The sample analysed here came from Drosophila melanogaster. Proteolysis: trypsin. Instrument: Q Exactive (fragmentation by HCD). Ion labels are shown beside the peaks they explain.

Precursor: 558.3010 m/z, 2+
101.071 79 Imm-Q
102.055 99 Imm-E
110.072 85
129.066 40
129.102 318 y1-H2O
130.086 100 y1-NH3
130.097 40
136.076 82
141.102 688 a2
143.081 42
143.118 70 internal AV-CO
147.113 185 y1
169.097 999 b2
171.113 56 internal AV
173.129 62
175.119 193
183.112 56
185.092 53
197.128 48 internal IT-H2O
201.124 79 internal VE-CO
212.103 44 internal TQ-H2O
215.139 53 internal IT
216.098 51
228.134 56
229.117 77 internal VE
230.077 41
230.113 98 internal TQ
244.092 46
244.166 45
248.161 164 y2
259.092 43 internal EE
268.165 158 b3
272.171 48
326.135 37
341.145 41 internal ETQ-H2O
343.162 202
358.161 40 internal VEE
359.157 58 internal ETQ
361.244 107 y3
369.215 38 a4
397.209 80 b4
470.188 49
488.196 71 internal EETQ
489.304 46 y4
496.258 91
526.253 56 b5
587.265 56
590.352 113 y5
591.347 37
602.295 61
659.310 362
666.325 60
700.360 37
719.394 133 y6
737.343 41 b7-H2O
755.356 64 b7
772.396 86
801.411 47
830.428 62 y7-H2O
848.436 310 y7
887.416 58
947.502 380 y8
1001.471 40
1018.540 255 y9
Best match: PAVEETQITK (prob. 0.99)
Modifications: none; Molecular formula: C48H82N12O18; Source protein: Tumor suppressor protein 101 (TSG101, Q9VVA7); Location: 2-11